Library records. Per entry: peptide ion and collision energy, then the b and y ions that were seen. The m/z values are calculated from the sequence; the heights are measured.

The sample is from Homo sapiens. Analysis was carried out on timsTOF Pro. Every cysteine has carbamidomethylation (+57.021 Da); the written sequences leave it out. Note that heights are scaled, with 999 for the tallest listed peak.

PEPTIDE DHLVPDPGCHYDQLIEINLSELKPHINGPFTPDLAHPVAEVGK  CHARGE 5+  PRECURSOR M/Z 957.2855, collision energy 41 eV
• 253.093: 999 = b2
• 931.494: 606 = y18++
• 677.325: 601 = b6
• 667.359: 520 = y13++
• 465.246: 493 = b4
• 366.177: 470 = b3
• 616.835: 470 = y12++
• 303.203: 448 = y3
• 824.365: 443 = b14++
• 602.351: 425 = y6
• 945.428: 393 = b16++
• 699.404: 366 = y7
• 1344.160: 366 = b23++
• 503.282: 357 = y5
• 1115.533: 344 = b19++
• 907.500: 312 = y9
• 836.462: 303 = y8
• 1020.584: 253 = y10
• 1333.711: 158 = y13

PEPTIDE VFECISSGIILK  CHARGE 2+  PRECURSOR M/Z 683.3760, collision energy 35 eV
• 247.144: 999 = b2
• 630.419: 865 = y6
• 543.386: 725 = y5
• 717.451: 668 = y7
• 536.217: 640 = b4
• 1119.608: 331 = y10
• 990.565: 295 = y9
• 830.535: 260 = y8

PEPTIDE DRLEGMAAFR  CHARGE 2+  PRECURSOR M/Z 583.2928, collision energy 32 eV
• 514.262: 999 = b4
• 652.324: 946 = y6
• 781.366: 872 = y7
• 464.262: 850 = y4
• 322.187: 786 = y2
• 773.361: 776 = b7
• 844.398: 744 = b8
• 702.324: 701 = b6
• 991.467: 691 = b9
• 894.450: 648 = y8
• 385.219: 96 = b3

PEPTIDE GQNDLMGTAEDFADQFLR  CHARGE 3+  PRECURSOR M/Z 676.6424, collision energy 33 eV
• 749.394: 999 = y6
• 678.357: 686 = y5
• 448.735: 656 = y7++
• 606.288: 559 = y10++
• 659.282: 506 = b6
• 896.462: 414 = y7
• 1132.458: 383 = b11
• 1011.489: 379 = y8
• 716.303: 365 = b7
• 415.157: 361 = b4
• 563.330: 352 = y4
• 817.351: 317 = b8
• 888.388: 277 = b9
• 435.271: 273 = y3
• 528.241: 269 = b5
• 685.323: 264 = y12++
• 1140.532: 246 = y9
• 1279.526: 176 = b12
• 1369.638: 154 = y12

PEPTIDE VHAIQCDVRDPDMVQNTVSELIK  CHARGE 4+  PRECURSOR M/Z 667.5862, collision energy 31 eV
• 769.348: 999 = b13++
• 589.356: 599 = y5
• 688.424: 546 = y6
• 903.515: 449 = y8
• 703.828: 445 = b12++
• 939.933: 216 = b16++
• 1031.573: 191 = y9
• 597.788: 184 = b10++
• 818.882: 171 = b14++
• 308.172: 169 = b3
• 1130.642: 157 = y10
• 516.290: 154 = y9++
• 923.440: 128 = b8
• 549.314: 124 = b5
• 872.949: 119 = y15++
• 260.197: 113 = y2
• 373.281: 108 = y3
• 540.274: 108 = b9++
• 502.324: 107 = y4
• 237.135: 106 = b2
• 824.372: 102 = b7
• 882.911: 97 = b15++
• 1537.689: 95 = b13
• 737.385: 81 = y13++
• 1194.568: 81 = b10
• 990.457: 80 = b17++
• 646.314: 78 = b11++
• 1148.028: 78 = b20++
• 789.472: 67 = y7
• 421.256: 56 = b4
• 1406.648: 50 = b12
• 709.345: 23 = b6

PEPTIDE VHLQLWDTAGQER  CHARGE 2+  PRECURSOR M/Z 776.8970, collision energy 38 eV
• 776.353: 999 = y7
• 962.433: 432 = y8
• 560.279: 422 = y5
• 661.326: 411 = y6
• 892.468: 377 = b7
• 350.219: 325 = b3
• 1203.575: 325 = y10
• 1075.517: 266 = y9
• 478.277: 225 = b4
• 1064.552: 221 = b9
• 1316.659: 173 = y11
• 591.361: 169 = b5
• 777.441: 124 = b6

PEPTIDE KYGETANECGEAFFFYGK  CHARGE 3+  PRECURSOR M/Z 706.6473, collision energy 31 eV
• 514.266: 999 = y4
• 447.204: 471 = b8++
• 661.334: 467 = y5
• 879.440: 406 = y7
• 478.230: 323 = b4
• 1065.504: 288 = y9
• 764.357: 266 = b7
• 893.400: 266 = b8
• 650.314: 257 = b6
• 808.403: 240 = y6
• 1239.495: 240 = b11
• 1310.532: 183 = b12
• 1225.535: 170 = y10
• 986.415: 157 = b17++

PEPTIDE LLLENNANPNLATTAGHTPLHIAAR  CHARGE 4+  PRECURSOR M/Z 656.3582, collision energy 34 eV
• 673.370: 999 = y13++
• 430.277: 565 = y4
• 439.764: 545 = y8++
• 777.473: 522 = y7
• 870.979: 513 = y17++
• 765.431: 503 = y15++
• 508.293: 480 = y9++
• 822.452: 477 = y16++
• 572.323: 450 = y11++
• 708.889: 428 = y14++
• 878.521: 389 = y8
• 680.420: 382 = y6
• 469.302: 346 = b4
• 567.336: 346 = y5
• 622.847: 346 = y12++
• 536.804: 323 = y10++
• 1072.601: 323 = y10
• 1153.616: 310 = b22++
• 979.521: 297 = b9
• 882.468: 284 = b8
• 1244.686: 271 = y12
• 340.259: 235 = b3
• 1093.564: 173 = b10
• 1143.638: 104 = y11
• 768.425: 78 = b7
• 1015.580: 69 = y9
• 583.345: 33 = b5

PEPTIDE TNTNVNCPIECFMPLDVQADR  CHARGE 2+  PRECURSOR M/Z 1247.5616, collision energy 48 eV
• 913.474: 999 = y8
• 489.242: 559 = y4
• 530.257: 502 = b5
• 804.331: 471 = b7
• 644.300: 414 = b6
• 1351.613: 305 = y11
• 1143.510: 264 = b10
• 588.310: 202 = y5
• 1044.514: 202 = y9
• 816.421: 181 = y7

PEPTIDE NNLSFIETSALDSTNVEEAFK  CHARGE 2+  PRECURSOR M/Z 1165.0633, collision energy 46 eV
• 1392.664: 999 = b13
• 1139.521: 967 = y10
• 494.261: 753 = y4
• 919.452: 690 = b8
• 365.218: 666 = y3
• 1252.606: 634 = y11
• 1410.675: 634 = y13
• 1077.521: 595 = b10
• 937.463: 571 = y8
• 429.209: 531 = b4
• 623.304: 531 = y5
• 576.278: 444 = b5
• 836.415: 444 = y7
• 1323.643: 396 = y12
• 689.362: 389 = b6
• 722.372: 380 = y6
• 1006.484: 230 = b9